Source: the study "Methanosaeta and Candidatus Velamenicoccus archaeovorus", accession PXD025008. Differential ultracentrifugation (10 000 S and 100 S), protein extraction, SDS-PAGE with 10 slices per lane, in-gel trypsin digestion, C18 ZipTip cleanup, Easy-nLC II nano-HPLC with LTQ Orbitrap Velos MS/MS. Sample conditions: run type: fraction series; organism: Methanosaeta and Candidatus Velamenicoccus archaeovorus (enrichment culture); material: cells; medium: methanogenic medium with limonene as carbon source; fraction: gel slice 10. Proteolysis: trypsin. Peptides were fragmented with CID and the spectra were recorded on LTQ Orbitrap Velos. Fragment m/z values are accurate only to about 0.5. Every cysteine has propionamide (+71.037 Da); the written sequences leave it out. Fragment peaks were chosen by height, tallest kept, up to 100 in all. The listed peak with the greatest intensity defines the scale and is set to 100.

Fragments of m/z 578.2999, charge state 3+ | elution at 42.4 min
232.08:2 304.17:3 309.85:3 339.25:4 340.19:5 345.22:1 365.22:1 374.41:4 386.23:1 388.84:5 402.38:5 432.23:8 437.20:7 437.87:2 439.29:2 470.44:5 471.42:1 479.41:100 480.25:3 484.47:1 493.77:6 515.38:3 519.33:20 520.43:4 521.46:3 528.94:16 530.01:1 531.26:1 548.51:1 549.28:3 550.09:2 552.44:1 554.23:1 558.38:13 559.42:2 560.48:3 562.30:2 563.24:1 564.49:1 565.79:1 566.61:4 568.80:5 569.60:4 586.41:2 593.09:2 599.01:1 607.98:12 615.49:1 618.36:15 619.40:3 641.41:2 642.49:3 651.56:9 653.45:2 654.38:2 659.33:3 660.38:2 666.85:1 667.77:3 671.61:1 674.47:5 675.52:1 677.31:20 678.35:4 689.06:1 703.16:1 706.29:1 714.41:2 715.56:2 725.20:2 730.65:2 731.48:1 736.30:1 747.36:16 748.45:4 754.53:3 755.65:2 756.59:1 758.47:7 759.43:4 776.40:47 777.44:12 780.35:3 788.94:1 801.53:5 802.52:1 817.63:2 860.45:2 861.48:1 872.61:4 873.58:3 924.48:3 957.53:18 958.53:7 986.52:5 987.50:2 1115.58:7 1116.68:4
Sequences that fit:
  VGGATYQVPIEVSQER 0.99
Molecular formula: C75H121N21O26; Share of listed intensity explained: 72%; Precursor neutral mass: 1731.878 Da
Peaks accounted for:
304.17 y2
388.84 b8++
432.23 y3
437.20 b9++
479.41 y8++
493.77 b10++
519.33 y4
520.43 y4 M+1
528.94 y9++
549.28 b6
558.38 b11++
607.98 b12++
618.36 y5
619.40 y5 M+1
651.56 b13++
659.33 b7-H2O
660.38 b7-H2O M+1
674.47 y11++
677.31 b7
678.35 b7 M+1
747.36 y6
748.45 y6 M+1
776.40 b8
777.44 b8 M+1
860.45 y7
861.48 y7 M+1
957.53 y8
958.53 y8 M+1
986.52 b10
987.50 b10 M+1
1115.58 b11
1116.68 b11 M+1